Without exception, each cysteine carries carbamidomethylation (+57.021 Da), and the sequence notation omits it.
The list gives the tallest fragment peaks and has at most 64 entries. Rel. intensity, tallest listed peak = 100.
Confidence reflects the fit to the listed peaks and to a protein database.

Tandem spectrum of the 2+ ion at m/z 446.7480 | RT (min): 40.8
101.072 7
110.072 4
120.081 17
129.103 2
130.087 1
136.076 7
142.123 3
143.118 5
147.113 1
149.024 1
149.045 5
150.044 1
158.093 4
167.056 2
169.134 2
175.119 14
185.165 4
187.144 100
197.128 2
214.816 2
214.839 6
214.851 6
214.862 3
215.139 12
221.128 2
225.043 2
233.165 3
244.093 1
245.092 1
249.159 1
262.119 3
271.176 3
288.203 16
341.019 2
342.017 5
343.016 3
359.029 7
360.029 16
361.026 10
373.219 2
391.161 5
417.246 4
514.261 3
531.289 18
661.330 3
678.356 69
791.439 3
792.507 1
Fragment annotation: [(175.119, "y1 +R"), (288.203, "y2 +L"), (417.246, "y3 +E"), (531.289, "y4 +N"), (678.356, "y5 +F"), (791.439, "y6 +L"), (215.139, "b2 +TL"), (158.093, "y1-NH3"), (271.176, "y2-NH3"), (514.261, "y4-NH3"), (661.330, "y5-NH3"), (197.128, "b2-H2O"), (187.144, "a2"), (244.093, "internal-NE"), (262.119, "internal-FN"), (391.161, "internal-FNE"), (120.081, "imm. F")]
Likeliest peptide: TLFNELR - 0.99
Mods: none | Chemical formula: C40H65N11O12 | Calculated mass: 891.4814 Da | Error: +0.0 ppm | Explained intensity: 70% | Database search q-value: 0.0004 | Source protein: Transmembrane protein 33 (TMEM33, P57088) | Residues: 206-212 | Organism: Homo sapiens | Measured neutral mass: 891.481 Da

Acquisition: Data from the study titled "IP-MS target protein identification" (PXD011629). Conditions of this sample: material: SDS-PAGE gel band of immunoprecipitate; treatment: immunoprecipitation with monoclonal antibody; extract: antibody pull-down, in-gel digest. Protein digestion was performed with trypsin. For these spectra the fragmentation method was HCD.